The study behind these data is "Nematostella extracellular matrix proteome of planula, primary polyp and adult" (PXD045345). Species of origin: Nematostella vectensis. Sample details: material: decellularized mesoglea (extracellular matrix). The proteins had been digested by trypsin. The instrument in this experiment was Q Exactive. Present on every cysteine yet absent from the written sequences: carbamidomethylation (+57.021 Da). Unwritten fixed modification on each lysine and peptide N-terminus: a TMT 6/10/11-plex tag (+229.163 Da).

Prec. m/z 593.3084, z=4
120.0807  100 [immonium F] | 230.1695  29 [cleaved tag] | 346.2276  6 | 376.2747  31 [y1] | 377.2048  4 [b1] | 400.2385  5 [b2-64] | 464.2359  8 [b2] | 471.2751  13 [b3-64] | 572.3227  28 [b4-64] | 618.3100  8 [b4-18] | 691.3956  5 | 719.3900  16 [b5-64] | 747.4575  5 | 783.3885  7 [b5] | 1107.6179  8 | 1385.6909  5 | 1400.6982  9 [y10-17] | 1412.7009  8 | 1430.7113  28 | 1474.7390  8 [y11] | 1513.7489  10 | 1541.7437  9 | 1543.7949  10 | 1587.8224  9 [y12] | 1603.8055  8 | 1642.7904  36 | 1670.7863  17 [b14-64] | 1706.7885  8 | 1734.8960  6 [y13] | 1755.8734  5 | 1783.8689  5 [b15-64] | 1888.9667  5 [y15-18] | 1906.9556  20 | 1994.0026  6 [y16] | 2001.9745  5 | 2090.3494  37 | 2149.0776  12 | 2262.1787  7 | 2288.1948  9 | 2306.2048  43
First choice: M(ox)SATFIGNSTAIQELFK with a calcium ion in place of two protons (+37.947 Da); the site is not settled, low
Observed mass: 2369.204 Da